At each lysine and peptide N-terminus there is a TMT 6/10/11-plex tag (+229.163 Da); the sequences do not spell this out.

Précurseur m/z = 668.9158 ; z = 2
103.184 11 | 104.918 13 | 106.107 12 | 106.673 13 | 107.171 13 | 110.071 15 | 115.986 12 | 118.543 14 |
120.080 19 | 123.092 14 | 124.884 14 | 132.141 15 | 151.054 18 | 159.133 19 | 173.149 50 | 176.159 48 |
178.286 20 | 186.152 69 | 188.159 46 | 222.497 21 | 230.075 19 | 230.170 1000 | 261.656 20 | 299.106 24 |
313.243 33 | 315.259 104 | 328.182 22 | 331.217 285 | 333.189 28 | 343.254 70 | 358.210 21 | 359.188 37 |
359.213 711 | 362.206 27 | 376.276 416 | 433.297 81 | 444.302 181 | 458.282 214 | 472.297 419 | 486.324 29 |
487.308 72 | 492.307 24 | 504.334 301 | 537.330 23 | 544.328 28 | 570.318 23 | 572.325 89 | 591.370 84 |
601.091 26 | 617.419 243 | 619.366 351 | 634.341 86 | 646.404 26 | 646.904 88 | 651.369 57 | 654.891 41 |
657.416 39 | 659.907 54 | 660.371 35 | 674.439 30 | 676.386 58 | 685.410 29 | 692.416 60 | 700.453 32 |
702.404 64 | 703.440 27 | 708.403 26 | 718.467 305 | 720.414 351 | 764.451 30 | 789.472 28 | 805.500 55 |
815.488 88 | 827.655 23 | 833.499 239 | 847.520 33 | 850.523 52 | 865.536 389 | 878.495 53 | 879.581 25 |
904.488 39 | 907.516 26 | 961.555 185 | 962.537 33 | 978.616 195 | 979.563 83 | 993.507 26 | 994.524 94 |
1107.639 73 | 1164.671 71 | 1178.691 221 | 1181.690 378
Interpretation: EIFTLQK, firm
Elemental formula: C57[13C]8H107N11[15N]2O16; Precursor mass error: +0.2 ppm; Bonds covered: 6 of 6; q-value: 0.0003; Order not shown by the fragments: none
Peak assignments: 120.080 (immonium F), 230.170 (whole tag), 331.217 (a1), 359.213 (b1), 362.206 (internal-IFT), 376.276 (y1), 444.302 (a2), 472.297 (b2), 486.324 (y2-H2O), 487.308 (y2-NH3), 504.334 (y2), 591.370 (a3), 617.419 (y3), 619.366 (b3), 659.907 (prec-H2O²⁺), 692.416 (a4), 700.453 (y4-H2O), 702.404 (b4-H2O), 718.467 (y4), 720.414 (b4), 805.500 (a5), 815.488 (b5-H2O), 833.499 (b5), 847.520 (y5-H2O), 865.536 (y5), 961.555 (b6), 978.616 (y6)

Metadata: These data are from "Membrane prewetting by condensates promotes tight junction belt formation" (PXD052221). The biological source of the sample is Canis lupus familiaris. Sample conditions: strain: MDCK-II. Enzymatic digestion was performed using trypsin. For these measurements the instrument was Orbitrap Fusion Lumos.